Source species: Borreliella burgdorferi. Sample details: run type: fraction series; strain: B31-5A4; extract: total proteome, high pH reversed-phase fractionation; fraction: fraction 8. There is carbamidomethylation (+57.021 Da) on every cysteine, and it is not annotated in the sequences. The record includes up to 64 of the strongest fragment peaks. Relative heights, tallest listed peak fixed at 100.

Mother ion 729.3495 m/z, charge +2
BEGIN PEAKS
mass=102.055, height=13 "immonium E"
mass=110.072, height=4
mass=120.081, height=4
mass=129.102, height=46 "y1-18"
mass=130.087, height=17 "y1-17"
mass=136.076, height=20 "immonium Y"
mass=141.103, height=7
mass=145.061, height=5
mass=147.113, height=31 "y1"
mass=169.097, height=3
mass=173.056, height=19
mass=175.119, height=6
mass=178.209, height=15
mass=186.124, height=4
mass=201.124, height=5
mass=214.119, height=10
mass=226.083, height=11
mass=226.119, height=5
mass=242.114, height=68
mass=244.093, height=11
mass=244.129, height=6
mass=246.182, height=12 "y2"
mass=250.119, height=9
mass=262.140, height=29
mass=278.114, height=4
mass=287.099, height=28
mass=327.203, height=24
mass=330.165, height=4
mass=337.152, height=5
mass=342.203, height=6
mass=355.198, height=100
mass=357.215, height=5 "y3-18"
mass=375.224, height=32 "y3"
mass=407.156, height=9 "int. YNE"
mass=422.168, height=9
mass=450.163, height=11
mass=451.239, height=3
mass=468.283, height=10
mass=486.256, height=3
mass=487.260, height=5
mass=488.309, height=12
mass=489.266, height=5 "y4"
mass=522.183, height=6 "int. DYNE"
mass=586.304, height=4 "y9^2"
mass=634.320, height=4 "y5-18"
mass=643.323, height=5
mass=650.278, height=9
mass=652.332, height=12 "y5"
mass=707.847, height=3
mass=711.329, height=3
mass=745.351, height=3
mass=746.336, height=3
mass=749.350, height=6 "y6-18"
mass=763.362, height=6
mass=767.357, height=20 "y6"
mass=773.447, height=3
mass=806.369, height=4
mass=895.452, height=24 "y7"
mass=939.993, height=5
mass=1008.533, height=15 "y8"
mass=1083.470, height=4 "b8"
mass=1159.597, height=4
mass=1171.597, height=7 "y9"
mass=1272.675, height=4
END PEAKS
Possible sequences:
1) [Acetyl]-EN[Deamidated]YLKDYNEVK, 85%
PTMs: acetylation on the N-terminus and deamidation on N2; Calculated mass: 1456.6722 Da; Mass error: +8.4 ppm; Observed mass: 1456.684 Da; Residues whose order the peaks leave open: E1-N2